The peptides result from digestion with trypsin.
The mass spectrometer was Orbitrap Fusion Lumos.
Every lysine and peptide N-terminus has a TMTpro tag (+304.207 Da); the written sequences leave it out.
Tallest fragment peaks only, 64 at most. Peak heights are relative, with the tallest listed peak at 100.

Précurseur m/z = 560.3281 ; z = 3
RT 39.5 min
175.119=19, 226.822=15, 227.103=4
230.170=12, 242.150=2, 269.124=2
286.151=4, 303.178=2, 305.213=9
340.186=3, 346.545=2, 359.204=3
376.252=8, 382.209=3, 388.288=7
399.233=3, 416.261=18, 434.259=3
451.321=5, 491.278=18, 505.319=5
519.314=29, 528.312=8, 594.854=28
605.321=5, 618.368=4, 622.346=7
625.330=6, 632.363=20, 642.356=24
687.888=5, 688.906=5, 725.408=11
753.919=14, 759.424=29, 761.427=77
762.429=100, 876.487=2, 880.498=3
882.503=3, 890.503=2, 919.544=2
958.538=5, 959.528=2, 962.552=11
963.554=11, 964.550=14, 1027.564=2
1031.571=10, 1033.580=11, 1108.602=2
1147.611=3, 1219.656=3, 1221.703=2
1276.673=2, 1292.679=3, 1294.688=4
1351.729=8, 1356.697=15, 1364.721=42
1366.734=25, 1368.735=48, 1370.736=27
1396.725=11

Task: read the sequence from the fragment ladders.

The precursor has m/z 560.3281 and charge 3+, which gives a neutral mass of 1677.962 Da.

y series read C-terminus first; origin at water plus a proton (19.018):
y1 175.119: +156.101 = R
y2 303.178: +128.059 = Q
y3 416.261: +113.083 = L/I
y5 642.356: +226.095 = a gap that fits E + P (order open)
End of the y ladder to MH+: 1036.61 = an open gap

b series, read from the N-terminus, starting from a proton (1.007):
b1 376.252: +375.245 = A with the terminal +304.21
b2 491.278: +115.026 = D
b3 605.321: +114.043 = N

Joining the ladders at b 605.321 and y 642.356: 432.30 = K(+304.21)

Result: ADNK<gap 226.095>LQR, incomplete where a mass is shown. I and L are not distinguished.

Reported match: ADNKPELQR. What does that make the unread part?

- PE: calculated 226.095, observed 226.095
Its calculated mass is 1677.966 Da, and the precursor gives 1677.962.

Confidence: 99%
Annotation: 519.314 b4++; 594.854 y7++; 642.356 y5+; 632.363 b6++; 175.119 y1+; 416.261 y3+; 491.278 b2+; 305.213 cleaved tag; 376.252 b1+; 625.330 y5-NH3+; 688.906 b7++; 605.321 b3+; 286.151 y2-NH3+; 399.233 y3-NH3+; 340.186 internal-PEL; 303.178 y2+